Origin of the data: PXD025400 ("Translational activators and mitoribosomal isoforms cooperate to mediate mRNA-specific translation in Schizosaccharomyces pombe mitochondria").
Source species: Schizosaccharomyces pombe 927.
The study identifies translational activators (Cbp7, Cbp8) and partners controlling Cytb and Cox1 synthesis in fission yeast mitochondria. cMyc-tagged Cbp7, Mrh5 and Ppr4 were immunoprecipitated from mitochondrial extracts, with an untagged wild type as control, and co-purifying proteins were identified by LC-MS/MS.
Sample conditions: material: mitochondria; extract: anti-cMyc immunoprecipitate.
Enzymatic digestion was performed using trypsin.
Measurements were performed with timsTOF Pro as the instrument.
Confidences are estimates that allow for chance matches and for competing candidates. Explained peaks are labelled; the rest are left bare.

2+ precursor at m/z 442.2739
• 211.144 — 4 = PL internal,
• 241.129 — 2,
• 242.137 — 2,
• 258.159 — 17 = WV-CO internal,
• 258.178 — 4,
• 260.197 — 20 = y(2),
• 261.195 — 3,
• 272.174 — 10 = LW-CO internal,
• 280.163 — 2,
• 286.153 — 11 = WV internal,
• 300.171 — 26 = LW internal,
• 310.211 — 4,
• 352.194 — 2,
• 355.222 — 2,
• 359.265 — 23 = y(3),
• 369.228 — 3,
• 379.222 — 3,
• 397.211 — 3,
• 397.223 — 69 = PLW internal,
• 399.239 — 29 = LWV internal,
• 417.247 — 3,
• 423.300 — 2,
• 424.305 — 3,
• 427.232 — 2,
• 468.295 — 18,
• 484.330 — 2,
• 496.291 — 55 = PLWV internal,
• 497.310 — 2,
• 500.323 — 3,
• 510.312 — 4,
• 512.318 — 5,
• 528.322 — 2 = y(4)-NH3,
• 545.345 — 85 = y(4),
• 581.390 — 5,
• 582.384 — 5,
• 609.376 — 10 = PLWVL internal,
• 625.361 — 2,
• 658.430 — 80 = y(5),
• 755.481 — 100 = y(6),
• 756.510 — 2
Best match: GAPLWVLK - confident
Chemical formula: C44H70N10O9 | Theoretical neutral mass: 882.5327 Da | Bonds covered: 5 of 7 | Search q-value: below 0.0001 | Protein: Plasma membrane ATPase 1 (pma1, P09627) | Residues: 473-480 | Taxon: Schizosaccharomyces pombe | Neutral mass: 882.533 Da